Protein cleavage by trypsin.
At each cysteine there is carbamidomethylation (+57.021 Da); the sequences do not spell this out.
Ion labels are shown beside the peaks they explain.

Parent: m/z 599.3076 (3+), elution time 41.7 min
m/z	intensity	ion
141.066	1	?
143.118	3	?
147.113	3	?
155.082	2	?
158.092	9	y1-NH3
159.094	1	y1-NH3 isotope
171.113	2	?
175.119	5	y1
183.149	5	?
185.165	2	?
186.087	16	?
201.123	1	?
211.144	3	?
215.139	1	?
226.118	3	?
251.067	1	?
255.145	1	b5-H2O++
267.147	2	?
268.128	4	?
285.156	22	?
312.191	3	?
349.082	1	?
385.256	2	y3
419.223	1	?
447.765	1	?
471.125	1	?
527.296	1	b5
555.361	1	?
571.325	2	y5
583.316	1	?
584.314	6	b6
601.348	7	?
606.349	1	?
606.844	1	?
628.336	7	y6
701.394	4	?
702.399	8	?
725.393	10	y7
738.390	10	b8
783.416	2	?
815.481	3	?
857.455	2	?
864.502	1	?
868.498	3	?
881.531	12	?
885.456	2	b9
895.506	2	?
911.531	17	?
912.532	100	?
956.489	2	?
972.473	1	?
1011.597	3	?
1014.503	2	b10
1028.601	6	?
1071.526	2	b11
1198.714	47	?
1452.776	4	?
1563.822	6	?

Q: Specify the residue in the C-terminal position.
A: That is arginine (R).

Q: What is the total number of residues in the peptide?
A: 18 residues in total.

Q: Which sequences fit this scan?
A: RGELAGPGFEGPGGEPIR - near certain, 99%

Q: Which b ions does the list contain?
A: b5, b6, b8, b9, b10 and b11.

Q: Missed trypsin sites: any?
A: Missed sites: 1, after R1.